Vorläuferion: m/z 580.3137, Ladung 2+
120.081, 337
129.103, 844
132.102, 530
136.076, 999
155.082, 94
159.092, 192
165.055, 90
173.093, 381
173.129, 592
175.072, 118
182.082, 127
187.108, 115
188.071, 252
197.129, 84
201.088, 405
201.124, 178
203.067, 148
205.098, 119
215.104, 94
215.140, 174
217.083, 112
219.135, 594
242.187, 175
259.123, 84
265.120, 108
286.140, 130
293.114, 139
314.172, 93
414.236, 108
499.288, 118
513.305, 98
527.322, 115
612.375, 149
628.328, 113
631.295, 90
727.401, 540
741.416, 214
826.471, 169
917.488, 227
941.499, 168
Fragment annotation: 132.10 y1, 173.09 a2, 201.09 b2, 201.12 y2-H2O, 219.14 y2, 286.14 int GLD, 314.17 b3, 414.24 int KGLD, 499.29 b5, 612.38 b6, 727.40 b7, 826.47 b8, 941.50 b9
Candidate peptides:
#1 AELKGLDVDSL, 99%
Mods: none; Formula: C50H86N12O19; Monoisotopic mass: 1158.6132 Da; Share of listed intensity explained: 38%; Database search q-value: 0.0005; Taxon: Homo sapiens; Measured neutral mass: 1158.613 Da

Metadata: Organism: Homo sapiens. Recorded for this sample: material: lung tumor tissue; clinical group: non-small cell lung carcinoma; extract: MHC class I immunoprecipitation (W6/32), eluted peptides. No protease was used to prepare these peptides. The measurements were made on orbitrap.